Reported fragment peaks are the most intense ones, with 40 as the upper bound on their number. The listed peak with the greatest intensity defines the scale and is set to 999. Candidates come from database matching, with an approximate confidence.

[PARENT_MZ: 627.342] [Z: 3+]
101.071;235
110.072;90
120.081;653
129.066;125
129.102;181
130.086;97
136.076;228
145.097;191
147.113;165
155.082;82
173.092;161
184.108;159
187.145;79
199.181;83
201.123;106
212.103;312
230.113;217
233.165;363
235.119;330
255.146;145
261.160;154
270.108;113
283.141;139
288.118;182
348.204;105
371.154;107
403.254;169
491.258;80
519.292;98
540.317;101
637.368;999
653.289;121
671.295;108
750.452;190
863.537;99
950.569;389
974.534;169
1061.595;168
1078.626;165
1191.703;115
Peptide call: AGTATDATIQSLLPHLE[Methyl]K
Assignment confidence: 0.90
PTMs: methylation on E17; Chemical formula: C82H138N22O28; Monoisotopic mass: 1879.0051 Da; Intensity explained: 70%; Bond coverage: 11 of 17; Source protein: 6-phosphogluconate dehydrogenase, NADP(+)-dependent, decarboxylating (gndA, P80859); Residues: 76-93; Protein's organism: Bacillus subtilis; Order not fixed by the main ion series: A1-G2, A4-T8, L16-E17
Labelled peaks: y5 at 637.368, y8 at 950.569, int. PH at 235.119, b3-H2O at 212.103, a2 at 101.071, b3 at 230.113, int. TA-CO at 145.097, y6 at 750.452, int. ATD at 288.118, y1-H2O at 129.102, y3 at 403.254, y9-NH3 at 1061.595, y1 at 147.113, y9 at 1078.626, int. TA at 173.092, b4-H2O at 283.141, b2 at 129.066, y10 at 1191.703, int. ATD-H2O at 270.108, b8-H2O at 671.295, int. SL at 201.123, int. LPH at 348.204, y4 at 540.317, y7 at 863.537, y1-NH3 at 130.086, imm. H at 110.072, int. TA-H2O at 155.082, int. PHLE[Methyl] at 491.258

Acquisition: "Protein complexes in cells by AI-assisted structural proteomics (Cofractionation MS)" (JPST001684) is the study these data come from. Organism: Bacillus subtilis subsp. subtilis str. 168. Experimental condition: strain: 168. Protease for the digest: trypsin. These spectra were measured on Q Exactive.